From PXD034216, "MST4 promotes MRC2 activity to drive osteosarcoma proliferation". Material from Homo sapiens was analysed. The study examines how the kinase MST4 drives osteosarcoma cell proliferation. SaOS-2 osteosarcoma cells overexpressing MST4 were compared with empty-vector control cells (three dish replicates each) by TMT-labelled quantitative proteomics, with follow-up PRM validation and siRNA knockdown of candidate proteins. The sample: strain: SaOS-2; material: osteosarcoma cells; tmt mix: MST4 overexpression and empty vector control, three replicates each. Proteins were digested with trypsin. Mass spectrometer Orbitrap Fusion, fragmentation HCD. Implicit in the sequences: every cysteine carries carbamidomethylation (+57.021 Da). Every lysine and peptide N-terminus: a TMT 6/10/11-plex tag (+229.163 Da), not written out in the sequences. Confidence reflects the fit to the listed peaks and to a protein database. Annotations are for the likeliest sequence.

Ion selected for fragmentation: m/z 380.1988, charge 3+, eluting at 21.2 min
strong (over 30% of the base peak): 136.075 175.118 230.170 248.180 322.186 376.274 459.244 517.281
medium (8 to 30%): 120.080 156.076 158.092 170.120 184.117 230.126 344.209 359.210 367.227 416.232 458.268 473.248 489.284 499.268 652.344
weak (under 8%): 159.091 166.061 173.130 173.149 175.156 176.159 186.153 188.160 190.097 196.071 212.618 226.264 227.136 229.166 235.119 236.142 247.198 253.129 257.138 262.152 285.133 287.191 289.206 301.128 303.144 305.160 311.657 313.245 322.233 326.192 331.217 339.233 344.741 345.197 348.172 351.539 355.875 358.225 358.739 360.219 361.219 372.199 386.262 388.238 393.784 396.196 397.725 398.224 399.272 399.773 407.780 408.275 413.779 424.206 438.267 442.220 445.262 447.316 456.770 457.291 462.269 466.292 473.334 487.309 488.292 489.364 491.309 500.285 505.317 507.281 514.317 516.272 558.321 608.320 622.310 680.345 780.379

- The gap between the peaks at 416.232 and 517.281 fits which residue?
  Between the peaks lies a gap of 101.049, matching threonine (T), for which the residue mass is 101.048.

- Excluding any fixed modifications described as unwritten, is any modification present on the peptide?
  No.

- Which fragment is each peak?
  120.080  Imm-F
136.075  Imm-Y
158.092  y1-NH3+
175.118  y1+
230.126  y3++
230.170  whole tag
257.138  internal HF-CO
285.133  internal HF
301.128  internal YH
303.144  y4-NH3++
305.160  y2-NH3+
311.657  y4++
322.186  y2+
331.217  a1+
359.210  b1+
388.238  a2+
398.224  b2-H2O+
416.232  b2+
442.220  y3-NH3+
459.244  y3+
489.284  a3+
499.268  b3-H2O+
517.281  b3+
622.310  y4+
652.344  a4+
680.345  b4+
780.379  y6+

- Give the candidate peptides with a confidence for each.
  EGTYHFR [99%]

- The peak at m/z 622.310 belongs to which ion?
  Assignment for m/z 622.310: y4+, i.e. the last 4 residues (YHFR), charge 1+.

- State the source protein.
  Alanine aminotransferase 1 (GPT, P24298), residues 461 to 467 (not unique: other genes encoding it, 1).

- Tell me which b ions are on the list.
  b1, b2, b3 and b4.

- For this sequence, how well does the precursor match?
  The m/z should be 380.1996 in theory, so the error is -2.1 ppm.